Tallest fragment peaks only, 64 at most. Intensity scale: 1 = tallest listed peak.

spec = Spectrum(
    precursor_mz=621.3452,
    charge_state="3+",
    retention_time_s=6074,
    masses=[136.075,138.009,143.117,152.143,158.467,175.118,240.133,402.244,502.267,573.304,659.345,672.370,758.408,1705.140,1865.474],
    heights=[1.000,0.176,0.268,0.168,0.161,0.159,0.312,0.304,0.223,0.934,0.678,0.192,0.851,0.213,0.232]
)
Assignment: (cam)-ISMLAVVGYLVQEAGVR, weak, 40%
Measured neutral mass: 1861.014 Da
Fragment annotation: 136.08 [Y immonium], 573.30 [b5], 758.41 [y7], 659.35 [y6], 240.13 [b2-H2O], 402.24 [y4], 143.12 [a1], 502.27 [b4], 672.37 [b6], 175.12 [y1]

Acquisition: The sample was sourced from Phaeodactylum tricornutum. Cells grown in Mf medium, then 3 days iron-deficient ± 1 µM Ga(III)-DFCH; sonication with digitonin, acetone precipitation, trypsin digestion, ZipTip desalting; nanoLC C18 50 cm, 2 h gradient, Q Exactive Plus, HCD Top20 DDA. Recorded for this sample: material: cells. The digestion used trypsin. Analysis was carried out on Q Exactive Plus.